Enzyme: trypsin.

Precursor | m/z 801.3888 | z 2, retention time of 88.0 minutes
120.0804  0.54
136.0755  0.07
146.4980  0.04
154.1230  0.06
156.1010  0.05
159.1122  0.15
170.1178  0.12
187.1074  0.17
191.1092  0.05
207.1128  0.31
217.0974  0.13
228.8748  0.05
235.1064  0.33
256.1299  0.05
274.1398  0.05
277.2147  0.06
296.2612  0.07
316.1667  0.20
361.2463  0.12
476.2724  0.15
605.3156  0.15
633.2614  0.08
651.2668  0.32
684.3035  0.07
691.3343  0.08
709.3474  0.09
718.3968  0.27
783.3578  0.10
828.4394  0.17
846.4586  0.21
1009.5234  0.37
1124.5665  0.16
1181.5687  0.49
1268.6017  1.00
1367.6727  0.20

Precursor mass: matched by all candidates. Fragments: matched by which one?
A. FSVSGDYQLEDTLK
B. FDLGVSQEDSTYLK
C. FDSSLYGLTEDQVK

The peptide is FSVSGDYQLEDTLK (A). Per candidate, the matched b and y ions number 10 for A, 0 for B and 0 for C.

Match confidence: 99%
Fragment assignments: 1268.6017: y11; 120.0804: imm(F); 1181.5687: y10; 1009.5234: y8; 235.1064: b2; 207.1128: a2; 718.3968: y6; 846.4586: y7; 316.1667: b3-H2O; 1367.6727: y12; 187.1074: internal-SV; 476.2724: y4; 159.1122: internal-SV-CO; 605.3156: y5; 217.0974: b2-H2O; 361.2463: y3; 136.0755: imm(Y); 274.1398: internal-SVS; 256.1299: internal-SVS-H2O